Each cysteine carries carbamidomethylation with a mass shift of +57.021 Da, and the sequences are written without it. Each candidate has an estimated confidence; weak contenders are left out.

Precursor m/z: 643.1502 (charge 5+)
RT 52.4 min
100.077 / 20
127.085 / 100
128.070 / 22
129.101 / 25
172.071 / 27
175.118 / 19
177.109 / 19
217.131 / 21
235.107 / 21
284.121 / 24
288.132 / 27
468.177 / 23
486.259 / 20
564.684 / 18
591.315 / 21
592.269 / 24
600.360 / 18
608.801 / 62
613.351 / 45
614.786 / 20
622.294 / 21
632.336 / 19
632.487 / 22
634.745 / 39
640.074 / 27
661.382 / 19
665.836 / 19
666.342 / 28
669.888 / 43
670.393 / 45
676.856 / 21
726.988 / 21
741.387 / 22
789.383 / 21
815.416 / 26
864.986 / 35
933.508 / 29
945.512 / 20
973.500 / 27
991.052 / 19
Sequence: KFSLDALITHVLPFEK(+43.01)INEGFDLLHSGK (prob. 35%)
Assignments: y11^2 = 608.801 | b11^2 = 613.351 | b12^2 13C = 670.393 | b12^2 = 669.888 | b16-NH3^2 = 933.508 | y14^2 = 815.416 | y1-H2O = 129.101 | b5 = 591.315 | b12-NH3^2 = 661.382

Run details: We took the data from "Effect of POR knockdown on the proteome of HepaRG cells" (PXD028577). Sample species: Homo sapiens. Sample conditions: strain: HepaRG; material: differentiated HepaRG cells; genotype: vector control. The proteins were cleaved with trypsin. Tandem mass spectra were obtained on 6550 iFunnel Q-TOF LC/MS.